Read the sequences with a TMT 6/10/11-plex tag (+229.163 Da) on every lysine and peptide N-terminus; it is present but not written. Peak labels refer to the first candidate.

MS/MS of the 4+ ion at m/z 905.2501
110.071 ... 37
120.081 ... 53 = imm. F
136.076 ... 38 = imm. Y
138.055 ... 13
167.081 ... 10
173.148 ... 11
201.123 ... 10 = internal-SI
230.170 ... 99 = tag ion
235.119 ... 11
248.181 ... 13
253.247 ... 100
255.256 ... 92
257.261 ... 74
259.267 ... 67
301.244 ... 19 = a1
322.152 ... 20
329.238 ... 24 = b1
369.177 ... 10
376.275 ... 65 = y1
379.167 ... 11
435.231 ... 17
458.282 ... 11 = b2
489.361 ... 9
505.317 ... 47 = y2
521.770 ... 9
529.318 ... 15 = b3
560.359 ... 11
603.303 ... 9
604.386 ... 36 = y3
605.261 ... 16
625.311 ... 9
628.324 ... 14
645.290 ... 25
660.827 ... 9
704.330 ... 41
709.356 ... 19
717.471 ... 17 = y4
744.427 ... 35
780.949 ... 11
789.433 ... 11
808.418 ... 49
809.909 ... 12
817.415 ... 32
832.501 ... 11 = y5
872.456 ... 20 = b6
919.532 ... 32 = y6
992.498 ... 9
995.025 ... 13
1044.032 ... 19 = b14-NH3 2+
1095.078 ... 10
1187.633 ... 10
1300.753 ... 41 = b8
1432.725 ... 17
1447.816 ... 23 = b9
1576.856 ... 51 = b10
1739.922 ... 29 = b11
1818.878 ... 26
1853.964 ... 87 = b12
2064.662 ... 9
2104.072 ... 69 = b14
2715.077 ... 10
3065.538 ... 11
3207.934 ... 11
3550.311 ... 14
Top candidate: VEAIDDAKFEYNYSIVGGVGISDIVEK - 99%
Mods: only the fixed ones | Formula: C156[13C]12H264N33[15N]3O51 | Monoisotopic mass: 3616.9485 Da | Bond coverage: 16 of 26 | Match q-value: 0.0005 | Taxon: Pisum sativum | Neutral mass: 3616.971 Da | Order not shown by the fragments: I4-D6, A7-K8, Y13-S14, I15-I21

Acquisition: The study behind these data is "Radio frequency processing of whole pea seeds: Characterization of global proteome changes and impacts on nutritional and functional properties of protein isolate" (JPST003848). In terms of species, the sample is from Lathyrus oleraceus subsp. oleraceus. The sample: material: seed protein isolate. The proteins had been digested by trypsin. Instrument for these spectra: Q Exactive.